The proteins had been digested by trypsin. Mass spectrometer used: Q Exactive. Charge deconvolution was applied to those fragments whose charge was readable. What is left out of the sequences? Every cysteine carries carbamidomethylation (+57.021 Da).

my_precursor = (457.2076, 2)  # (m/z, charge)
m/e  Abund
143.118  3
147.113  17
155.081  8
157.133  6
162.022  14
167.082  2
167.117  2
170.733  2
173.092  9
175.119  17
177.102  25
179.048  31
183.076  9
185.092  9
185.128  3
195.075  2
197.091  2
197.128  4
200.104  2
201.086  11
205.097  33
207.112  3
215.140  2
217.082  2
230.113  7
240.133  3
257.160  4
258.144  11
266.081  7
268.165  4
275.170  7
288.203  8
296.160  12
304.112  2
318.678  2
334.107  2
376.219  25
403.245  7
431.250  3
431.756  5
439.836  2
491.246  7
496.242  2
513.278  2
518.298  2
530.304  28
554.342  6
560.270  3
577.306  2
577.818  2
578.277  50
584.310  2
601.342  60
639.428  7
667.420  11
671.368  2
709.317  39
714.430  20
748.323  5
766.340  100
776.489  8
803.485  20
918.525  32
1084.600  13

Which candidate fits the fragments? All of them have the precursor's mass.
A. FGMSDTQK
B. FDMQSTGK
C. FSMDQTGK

FGMSDTQK, listed as A. Matched b and y ion counts: 8 for A, 2 for B and 2 for C.

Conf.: 0.99
Fragment assignments:
ion	m/z
y1	147.113
a2	177.102
b2	205.097
int(DT)	217.082
int(TQ)	230.113
y2-H2O	257.160
y2-NH3	258.144
y2	275.170
int(SDT)	304.112
int(MSD)	334.107
y3	376.219
y4	491.246
y5-H2O	560.270
y5	578.277
y6	709.317
y7-H2O	748.323
y7	766.340